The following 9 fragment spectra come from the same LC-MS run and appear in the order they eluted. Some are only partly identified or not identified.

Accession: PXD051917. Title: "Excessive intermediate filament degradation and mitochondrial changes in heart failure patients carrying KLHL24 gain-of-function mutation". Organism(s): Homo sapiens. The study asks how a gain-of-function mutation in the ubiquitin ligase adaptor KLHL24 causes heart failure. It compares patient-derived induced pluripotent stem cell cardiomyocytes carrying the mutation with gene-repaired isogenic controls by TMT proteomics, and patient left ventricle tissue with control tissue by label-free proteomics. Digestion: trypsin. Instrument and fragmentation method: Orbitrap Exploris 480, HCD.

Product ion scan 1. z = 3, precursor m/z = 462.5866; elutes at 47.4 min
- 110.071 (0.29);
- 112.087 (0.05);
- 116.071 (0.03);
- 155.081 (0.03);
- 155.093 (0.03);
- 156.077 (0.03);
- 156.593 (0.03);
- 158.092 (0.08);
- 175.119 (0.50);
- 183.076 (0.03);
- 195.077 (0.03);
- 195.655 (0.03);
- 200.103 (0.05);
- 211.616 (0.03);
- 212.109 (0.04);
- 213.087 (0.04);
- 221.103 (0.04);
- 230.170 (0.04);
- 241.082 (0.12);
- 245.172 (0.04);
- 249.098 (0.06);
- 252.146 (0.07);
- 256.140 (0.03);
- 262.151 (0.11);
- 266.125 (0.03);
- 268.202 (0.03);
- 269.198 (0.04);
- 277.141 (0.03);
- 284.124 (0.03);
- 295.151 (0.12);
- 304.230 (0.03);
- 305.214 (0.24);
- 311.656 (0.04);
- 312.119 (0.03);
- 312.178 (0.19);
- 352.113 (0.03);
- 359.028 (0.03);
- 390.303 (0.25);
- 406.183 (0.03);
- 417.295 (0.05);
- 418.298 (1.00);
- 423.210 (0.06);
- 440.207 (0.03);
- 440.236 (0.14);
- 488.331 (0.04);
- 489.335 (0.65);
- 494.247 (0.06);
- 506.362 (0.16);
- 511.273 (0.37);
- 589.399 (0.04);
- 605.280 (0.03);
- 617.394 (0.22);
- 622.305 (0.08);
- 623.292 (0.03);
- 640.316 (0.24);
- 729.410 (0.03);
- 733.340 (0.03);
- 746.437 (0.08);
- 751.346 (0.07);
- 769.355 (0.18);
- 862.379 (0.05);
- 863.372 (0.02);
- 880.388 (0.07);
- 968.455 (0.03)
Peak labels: 175.119 = y1 +R | 312.178 = y2 +H | 156.593 = y2++ | 440.236 = y3 +Q | 511.273 = y4 +A | 256.140 = y4++ | 640.316 = y5 +E | 769.355 = y6 +E | 968.455 = y8 +AQ | 418.298 = b1 +(tmtpro)-L | 489.335 = b2 +A | 617.394 = b3 +Q | 746.437 = b4 +E | 158.092 = y1-NH3 | 295.151 = y2-NH3 | 423.210 = y3-NH3 | 212.109 = y3-NH3++ | 494.247 = y4-NH3 | 622.305 = y5-H2O | 623.292 = y5-NH3 | 311.656 = y5-H2O++ | 751.346 = y6-H2O | 880.388 = y7-NH3 | 440.207 = y7-H2O++ | 729.410 = b4-NH3 | 390.303 = a1 | 589.399 = a3 | 200.103 = internal-AQ | 266.125 = internal-QH | 110.071 = imm. H | 112.087 = imm. R-NH3 | 305.214 = cleaved tag
Proposed sequence: (tmtpro)-LAQEEAQHR (near certain, 99%)

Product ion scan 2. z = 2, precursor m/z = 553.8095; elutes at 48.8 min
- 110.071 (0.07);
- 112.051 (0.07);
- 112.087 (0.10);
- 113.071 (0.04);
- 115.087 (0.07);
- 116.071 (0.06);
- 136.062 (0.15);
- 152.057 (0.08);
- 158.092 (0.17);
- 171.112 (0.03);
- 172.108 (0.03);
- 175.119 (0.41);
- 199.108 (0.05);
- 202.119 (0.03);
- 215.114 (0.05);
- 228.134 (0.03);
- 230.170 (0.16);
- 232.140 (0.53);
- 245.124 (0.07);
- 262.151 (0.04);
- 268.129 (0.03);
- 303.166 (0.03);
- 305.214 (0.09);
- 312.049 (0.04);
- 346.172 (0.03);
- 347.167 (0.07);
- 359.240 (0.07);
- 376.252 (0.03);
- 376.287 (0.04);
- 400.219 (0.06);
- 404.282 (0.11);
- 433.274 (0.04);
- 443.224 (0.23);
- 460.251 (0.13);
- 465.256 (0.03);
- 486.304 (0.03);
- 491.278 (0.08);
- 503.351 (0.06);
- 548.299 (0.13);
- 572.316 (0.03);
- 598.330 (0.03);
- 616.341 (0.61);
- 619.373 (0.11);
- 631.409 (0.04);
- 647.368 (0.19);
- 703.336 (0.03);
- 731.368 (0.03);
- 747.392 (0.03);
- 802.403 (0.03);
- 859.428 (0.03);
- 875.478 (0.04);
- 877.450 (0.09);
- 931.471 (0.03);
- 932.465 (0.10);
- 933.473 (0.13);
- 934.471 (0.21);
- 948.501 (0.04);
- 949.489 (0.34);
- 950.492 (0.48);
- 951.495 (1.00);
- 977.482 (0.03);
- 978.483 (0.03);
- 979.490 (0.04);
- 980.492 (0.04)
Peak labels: 175.119 = y1 +R | 232.140 = y2 +G | 347.167 = y3 +D | 703.336 = y6 +VQE | 404.282 = b1 +(tmtpro)-V | 503.351 = b2 +V | 631.409 = b3 +Q | 875.478 = b5 +ED | 158.092 = y1-NH3 | 215.114 = y2-NH3 | 376.287 = a1 | 112.087 = imm. R-NH3 | 305.214 = cleaved tag
Proposed sequence: (tmtpro)-VVQEDGR (near certain, 99%)

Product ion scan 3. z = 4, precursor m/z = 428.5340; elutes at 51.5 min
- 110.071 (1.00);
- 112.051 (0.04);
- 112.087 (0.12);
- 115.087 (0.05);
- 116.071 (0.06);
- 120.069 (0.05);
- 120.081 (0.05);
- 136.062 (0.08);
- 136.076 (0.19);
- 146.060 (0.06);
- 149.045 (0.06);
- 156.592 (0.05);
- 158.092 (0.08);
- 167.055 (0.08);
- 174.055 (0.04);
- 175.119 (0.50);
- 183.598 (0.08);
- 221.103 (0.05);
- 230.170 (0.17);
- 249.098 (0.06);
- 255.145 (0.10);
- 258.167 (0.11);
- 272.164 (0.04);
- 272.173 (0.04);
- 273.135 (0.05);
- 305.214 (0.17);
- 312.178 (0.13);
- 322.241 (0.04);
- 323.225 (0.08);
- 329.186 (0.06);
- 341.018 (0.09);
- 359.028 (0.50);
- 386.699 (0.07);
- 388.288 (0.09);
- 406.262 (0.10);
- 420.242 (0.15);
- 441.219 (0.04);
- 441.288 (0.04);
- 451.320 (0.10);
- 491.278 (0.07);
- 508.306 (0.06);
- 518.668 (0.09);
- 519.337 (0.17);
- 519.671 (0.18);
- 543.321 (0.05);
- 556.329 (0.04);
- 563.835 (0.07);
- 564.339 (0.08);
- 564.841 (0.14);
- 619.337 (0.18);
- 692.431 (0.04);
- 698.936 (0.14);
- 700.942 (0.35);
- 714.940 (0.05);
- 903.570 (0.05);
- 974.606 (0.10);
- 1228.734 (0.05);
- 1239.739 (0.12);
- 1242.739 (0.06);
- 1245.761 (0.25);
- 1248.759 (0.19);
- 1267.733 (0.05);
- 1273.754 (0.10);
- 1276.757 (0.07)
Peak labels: 175.119 = y1 +R | 272.173 = y2 +P | 903.570 = y6 | 974.606 = y7 +A | 158.092 = y1-NH3 | 255.145 = y2-NH3 | 112.087 = imm. R-NH3 | 305.214 = cleaved tag
Proposed sequence: (tmtpro)-K(tmtpro)AGAAK(tmtpro)PR (very likely, 90%)

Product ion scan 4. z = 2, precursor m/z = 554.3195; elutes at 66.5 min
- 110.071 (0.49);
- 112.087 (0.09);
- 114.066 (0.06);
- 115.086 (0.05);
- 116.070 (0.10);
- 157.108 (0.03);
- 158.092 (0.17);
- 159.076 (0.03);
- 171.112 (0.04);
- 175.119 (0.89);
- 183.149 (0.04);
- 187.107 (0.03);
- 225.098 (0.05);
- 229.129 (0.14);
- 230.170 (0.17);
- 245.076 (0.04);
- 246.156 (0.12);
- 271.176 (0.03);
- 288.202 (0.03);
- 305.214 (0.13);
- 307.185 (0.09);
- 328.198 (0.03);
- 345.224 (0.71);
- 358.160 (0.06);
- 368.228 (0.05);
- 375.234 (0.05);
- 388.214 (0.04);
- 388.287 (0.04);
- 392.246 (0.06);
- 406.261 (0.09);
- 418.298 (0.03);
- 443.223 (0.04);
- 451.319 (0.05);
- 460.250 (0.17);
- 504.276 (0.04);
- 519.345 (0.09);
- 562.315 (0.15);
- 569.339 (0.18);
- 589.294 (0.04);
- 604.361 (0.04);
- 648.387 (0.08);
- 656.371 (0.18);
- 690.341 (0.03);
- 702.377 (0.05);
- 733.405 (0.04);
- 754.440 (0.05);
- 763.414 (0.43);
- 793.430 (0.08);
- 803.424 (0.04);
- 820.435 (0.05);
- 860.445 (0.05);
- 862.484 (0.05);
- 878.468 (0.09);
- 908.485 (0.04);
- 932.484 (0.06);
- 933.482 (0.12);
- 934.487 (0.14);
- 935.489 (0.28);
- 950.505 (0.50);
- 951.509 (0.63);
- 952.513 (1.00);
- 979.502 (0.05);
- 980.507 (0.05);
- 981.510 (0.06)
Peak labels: 175.119 = y1 +R | 246.156 = y2 +A | 345.224 = y3 +V | 460.250 = y4 +D | 589.294 = y5 +E | 702.377 = y6 +L | 406.261 = b1 +(tmtpro)-T | 519.345 = b2 +L | 648.387 = b3 +E | 763.414 = b4 +D | 862.484 = b5 +V | 157.108 = y1-H2O | 158.092 = y1-NH3 | 229.129 = y2-NH3 | 328.198 = y3-NH3 | 443.223 = y4-NH3 | 358.160 = internal-LED | 112.087 = imm. R-NH3 | 305.214 = cleaved tag
Proposed sequence: (tmtpro)-TLEDVAR (near certain, 99%)

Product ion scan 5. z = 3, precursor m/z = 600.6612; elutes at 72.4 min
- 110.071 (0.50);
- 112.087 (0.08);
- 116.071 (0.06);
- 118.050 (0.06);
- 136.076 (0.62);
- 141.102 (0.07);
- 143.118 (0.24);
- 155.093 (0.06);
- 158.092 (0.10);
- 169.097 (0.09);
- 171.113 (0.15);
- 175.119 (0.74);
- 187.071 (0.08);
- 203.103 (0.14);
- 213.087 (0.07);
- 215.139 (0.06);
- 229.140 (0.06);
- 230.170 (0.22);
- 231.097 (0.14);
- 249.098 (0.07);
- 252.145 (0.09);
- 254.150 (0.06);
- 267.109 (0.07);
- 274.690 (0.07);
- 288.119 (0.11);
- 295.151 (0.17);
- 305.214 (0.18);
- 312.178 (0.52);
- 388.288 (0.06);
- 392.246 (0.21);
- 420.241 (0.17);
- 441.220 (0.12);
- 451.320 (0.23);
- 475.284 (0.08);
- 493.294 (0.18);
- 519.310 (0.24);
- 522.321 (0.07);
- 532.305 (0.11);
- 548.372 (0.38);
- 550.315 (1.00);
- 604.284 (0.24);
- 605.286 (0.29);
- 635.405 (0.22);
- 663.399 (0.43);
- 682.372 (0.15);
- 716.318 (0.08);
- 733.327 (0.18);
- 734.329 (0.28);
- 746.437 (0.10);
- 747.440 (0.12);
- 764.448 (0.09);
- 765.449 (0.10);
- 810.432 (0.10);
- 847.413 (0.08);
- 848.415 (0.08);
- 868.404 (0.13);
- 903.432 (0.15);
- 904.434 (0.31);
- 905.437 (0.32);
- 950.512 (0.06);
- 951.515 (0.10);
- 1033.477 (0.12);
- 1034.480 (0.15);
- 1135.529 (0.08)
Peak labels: 451.320 = y1 +K(tmtpro) | 548.372 = y2 +P | 274.690 = y2++ | 663.399 = y3 +D | 764.448 = y4 +T | 420.241 = b1 +(tmtpro)-D | 519.310 = b2 +V | 682.372 = b3 +Y | 810.432 = b4 +Q | 746.437 = y4-H2O | 392.246 = a1 | 136.076 = imm. Y | 305.214 = cleaved tag
Proposed sequence: (tmtpro)-DVYQEPTDPK(tmtpro) (near certain, 99%)
Probable co-eluting peptide: (tmtpro)-STGLTEGLEYEHR/3 at m/z 599.31, with 175.119 = y1 | 312.178 = y2 | 441.220 = y3 | 493.294 = b2 | 550.315 = b3 | 604.284 = y4 | 733.327 = y5 | 903.432 = y7 | 950.512 = b7

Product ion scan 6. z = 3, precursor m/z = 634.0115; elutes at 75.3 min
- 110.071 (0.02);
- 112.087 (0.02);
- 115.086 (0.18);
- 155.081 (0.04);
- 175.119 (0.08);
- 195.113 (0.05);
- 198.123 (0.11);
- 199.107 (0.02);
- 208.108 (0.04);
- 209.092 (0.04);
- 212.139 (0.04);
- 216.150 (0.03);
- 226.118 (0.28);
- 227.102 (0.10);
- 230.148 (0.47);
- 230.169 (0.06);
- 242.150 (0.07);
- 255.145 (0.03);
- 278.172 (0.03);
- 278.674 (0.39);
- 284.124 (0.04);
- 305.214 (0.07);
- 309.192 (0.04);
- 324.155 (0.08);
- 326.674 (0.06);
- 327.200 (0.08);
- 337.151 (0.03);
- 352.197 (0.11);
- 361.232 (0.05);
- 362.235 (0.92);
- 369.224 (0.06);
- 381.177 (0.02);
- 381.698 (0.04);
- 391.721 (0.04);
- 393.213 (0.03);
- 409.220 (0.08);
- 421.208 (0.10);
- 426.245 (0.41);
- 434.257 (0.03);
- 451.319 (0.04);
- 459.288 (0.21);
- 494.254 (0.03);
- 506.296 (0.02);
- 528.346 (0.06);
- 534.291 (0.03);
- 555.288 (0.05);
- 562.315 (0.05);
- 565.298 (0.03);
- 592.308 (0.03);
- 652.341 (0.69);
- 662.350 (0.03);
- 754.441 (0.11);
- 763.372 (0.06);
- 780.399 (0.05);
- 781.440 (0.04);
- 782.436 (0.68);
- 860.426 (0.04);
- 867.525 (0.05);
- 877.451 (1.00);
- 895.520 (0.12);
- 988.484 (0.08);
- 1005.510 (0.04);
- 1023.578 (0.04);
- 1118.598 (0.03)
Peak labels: 175.119 = y1 +R | 369.224 = y3 +PP | 426.245 = y4 +G | 555.288 = y5 +E | 652.341 = y6 +P | 326.674 = y6++ | 780.399 = y7 +Q | 877.451 = y8 +P | 1005.510 = y9 +Q | 1118.598 = y10 +L | 362.235 = b1 +(tmtpro)-G | 459.288 = b2 +P | 782.436 = b5 +PPE | 895.520 = b6 +L | 1023.578 = b7 +Q | 255.145 = y2-NH3 | 352.197 = y3-NH3 | 409.220 = y4-NH3 | 763.372 = y7-NH3 | 381.698 = y7-H2O++ | 860.426 = y8-NH3 | 988.484 = y9-NH3 | 494.254 = y9-H2O++ | 528.346 = a3 | 754.441 = a5 | 867.525 = a6 | 155.081 = internal-GP | 195.113 = internal-PP | 198.123 = internal-QP-CO | 199.107 = internal-PE-CO | 209.092 = internal-PE-H2O | 226.118 = internal-QP | 227.102 = internal-PE | 242.150 = internal-LQ | 284.124 = internal-PEG | 324.155 = internal-PPE | 381.177 = internal-PEGP | 421.208 = internal-PPPE | 534.291 = internal-PPPEL | 565.298 = internal-PPELQ | 662.350 = internal-PPPELQ | 112.087 = imm. R-NH3 | 305.214 = cleaved tag
Proposed sequence: (tmtpro)-GPPPELQPQPEGPPR (near certain, 99%)

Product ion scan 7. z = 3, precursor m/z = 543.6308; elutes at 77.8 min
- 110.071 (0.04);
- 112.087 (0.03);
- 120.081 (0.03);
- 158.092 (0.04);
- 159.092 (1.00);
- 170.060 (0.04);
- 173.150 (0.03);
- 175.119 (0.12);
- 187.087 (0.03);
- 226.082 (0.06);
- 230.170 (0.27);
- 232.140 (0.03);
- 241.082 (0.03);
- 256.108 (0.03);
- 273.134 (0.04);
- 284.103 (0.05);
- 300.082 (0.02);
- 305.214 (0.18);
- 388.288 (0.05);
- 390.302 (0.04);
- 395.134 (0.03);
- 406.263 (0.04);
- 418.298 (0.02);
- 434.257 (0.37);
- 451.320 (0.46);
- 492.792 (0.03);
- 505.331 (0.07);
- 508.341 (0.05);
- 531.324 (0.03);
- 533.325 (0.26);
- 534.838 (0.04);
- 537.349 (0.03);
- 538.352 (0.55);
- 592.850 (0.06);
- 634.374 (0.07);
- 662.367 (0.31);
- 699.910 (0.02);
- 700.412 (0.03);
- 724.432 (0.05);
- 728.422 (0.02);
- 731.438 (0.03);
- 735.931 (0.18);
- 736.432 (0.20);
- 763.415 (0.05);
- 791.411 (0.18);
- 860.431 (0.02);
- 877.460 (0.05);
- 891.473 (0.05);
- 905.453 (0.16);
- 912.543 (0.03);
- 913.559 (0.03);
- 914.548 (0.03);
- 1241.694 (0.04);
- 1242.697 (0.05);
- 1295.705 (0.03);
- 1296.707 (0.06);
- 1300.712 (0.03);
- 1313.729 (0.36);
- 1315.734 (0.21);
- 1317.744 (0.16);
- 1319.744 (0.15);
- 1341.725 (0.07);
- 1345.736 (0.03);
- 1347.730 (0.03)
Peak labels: 451.320 = y1 +K(tmtpro) | 538.352 = y2 +S | 724.432 = y3 +W | 434.257 = b1 +(tmtpro)-E | 533.325 = b2 +V | 662.367 = b3 +E | 791.411 = b4 +E | 905.453 = b5 +N | 406.263 = a1 | 505.331 = a2 | 634.374 = a3 | 763.415 = a4 | 877.460 = a5 | 159.092 = imm. W | 305.214 = cleaved tag
Proposed sequence: (tmtpro)-EVEENWSK(tmtpro) (near certain, 99%)

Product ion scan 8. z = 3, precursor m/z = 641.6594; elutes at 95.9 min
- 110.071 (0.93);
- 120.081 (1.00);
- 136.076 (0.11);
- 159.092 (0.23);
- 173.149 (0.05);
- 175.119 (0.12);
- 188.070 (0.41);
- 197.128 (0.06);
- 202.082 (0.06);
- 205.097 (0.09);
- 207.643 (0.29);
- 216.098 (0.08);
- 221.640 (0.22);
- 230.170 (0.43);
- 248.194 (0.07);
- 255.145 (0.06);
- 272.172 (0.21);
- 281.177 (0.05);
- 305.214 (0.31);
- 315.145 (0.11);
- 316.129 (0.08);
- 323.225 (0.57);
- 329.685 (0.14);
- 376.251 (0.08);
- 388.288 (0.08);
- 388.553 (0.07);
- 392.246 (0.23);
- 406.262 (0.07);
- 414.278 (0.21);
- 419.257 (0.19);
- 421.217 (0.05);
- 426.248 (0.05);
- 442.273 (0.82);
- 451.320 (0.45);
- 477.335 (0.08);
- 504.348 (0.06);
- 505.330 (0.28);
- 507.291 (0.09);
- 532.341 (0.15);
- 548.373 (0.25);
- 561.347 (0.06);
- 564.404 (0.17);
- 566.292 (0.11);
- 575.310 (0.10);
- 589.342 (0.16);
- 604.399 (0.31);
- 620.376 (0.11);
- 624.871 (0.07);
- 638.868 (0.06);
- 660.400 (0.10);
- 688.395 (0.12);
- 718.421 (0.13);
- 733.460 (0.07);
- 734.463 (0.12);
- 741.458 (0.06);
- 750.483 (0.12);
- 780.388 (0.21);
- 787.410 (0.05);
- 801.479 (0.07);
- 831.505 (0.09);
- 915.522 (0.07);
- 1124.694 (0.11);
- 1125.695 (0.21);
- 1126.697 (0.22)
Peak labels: 175.119 = y1 +R | 272.172 = y2 +P | 787.410 = y6 | 406.262 = b1 +(tmtpro)-T | 566.292 = b2 +C(cam) | 780.388 = b4 +VD | 255.145 = y2-NH3 | 305.214 = cleaved tag
Proposed sequence: (tmtpro)-TC(cam)VDINEC(cam)LLEPR (very likely, 90%)

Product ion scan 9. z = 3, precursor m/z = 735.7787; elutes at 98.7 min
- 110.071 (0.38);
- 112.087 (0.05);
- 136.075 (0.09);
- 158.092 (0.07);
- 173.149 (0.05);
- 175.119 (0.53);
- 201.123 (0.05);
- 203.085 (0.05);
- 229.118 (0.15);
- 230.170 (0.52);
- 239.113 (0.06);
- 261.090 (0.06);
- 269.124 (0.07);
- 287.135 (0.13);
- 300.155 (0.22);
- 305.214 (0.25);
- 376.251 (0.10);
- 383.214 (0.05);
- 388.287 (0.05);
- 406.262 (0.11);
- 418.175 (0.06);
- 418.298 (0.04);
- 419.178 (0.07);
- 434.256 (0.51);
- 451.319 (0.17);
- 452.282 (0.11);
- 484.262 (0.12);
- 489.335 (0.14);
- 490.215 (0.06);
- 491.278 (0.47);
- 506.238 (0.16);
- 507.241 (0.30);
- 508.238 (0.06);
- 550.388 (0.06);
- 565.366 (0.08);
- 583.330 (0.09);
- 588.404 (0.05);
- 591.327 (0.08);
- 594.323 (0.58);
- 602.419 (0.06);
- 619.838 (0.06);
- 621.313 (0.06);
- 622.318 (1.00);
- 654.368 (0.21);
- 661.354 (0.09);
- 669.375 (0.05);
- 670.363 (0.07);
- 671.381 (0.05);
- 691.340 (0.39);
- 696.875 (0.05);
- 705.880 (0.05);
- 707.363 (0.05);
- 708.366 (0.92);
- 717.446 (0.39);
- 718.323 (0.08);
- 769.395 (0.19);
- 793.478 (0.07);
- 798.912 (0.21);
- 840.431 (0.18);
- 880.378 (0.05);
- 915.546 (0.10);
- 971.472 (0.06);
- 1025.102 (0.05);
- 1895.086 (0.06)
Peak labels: 451.319 = y1 +K(tmtpro) | 550.388 = y2 +V | 452.282 = b1 +(tmtpro)-F | 565.366 = b2 +L | 793.478 = b4 +ID | 305.214 = cleaved tag
Proposed sequence: (tmtpro)-FLIDK(tmtpro)NGC(cam)VVK(tmtpro) (likely, 80%)